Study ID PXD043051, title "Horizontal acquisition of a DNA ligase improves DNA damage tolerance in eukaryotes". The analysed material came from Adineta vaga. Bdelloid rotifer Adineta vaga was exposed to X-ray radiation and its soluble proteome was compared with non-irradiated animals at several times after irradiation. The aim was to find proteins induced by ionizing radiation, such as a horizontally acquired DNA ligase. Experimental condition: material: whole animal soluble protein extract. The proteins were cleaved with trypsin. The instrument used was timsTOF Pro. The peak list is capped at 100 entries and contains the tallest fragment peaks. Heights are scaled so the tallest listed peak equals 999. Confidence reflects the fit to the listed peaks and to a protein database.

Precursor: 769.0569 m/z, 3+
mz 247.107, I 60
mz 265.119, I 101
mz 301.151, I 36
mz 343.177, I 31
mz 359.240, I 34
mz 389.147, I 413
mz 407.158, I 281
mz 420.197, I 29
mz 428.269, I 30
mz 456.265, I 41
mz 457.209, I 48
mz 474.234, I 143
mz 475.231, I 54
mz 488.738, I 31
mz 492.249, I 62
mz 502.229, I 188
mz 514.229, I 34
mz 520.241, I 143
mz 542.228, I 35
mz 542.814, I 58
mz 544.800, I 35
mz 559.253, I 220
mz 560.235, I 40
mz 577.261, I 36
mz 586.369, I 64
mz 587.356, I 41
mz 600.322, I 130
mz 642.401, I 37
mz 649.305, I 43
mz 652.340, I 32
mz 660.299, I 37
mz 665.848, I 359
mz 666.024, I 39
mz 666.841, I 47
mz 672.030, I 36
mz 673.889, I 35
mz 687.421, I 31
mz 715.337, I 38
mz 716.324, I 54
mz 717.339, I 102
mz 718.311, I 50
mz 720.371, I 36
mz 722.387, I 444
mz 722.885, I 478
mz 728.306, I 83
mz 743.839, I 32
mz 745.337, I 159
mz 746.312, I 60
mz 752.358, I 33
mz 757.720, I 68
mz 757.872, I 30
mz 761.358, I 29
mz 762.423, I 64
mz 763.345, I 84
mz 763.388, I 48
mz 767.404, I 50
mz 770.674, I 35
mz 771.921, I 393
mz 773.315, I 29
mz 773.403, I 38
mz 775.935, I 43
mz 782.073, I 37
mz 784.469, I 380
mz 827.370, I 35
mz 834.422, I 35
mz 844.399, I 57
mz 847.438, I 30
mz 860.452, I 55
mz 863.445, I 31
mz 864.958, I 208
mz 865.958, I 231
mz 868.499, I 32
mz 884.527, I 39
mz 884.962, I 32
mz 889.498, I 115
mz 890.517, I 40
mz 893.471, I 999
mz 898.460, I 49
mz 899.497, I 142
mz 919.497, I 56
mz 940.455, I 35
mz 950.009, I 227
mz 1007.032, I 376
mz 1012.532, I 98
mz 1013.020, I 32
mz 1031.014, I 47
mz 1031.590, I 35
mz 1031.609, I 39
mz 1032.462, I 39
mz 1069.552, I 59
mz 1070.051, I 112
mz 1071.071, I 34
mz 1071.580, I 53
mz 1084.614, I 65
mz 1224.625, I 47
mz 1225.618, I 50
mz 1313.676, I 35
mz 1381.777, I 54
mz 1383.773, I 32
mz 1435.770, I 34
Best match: EYNLGWVIMDGNDPTKILAR
How sure: confident
Other contenders: none found
Molecular formula: C103H161N27O31S | Error: -3.6 ppm | Share of listed intensity explained: 60% | Bonds covered: 10 of 19 | Neutral mass: 2304.149 Da | Residues whose order the peaks leave open: E1-Y2, G11-I17, L18-R20
Assignments:
mz,ion
893.471,y16^2+
722.885,y13^2+ M+1
722.387,y13^2+
389.147,b3-H2O
771.921,y14^2+
1007.032,y18^2+
665.848,y12^2+
407.158,b3
950.009,y17^2+
559.253,b5-H2O
864.958,y15^2+
502.229,b4-H2O
745.337,b6-H2O
520.241,b4
600.322,y11^2+
265.119,a2
763.345,b6
1084.614,y10
492.249,a4
746.312,b6-NH3
542.814,y10^2+
844.399,b7-H2O
763.388,parent-NH3^3+
456.265,int(LGWV)
560.235,b5-NH3
577.261,b5
1313.676,y12-NH3
359.240,y3
884.962,y16-NH3^2+
343.177,int(GWV)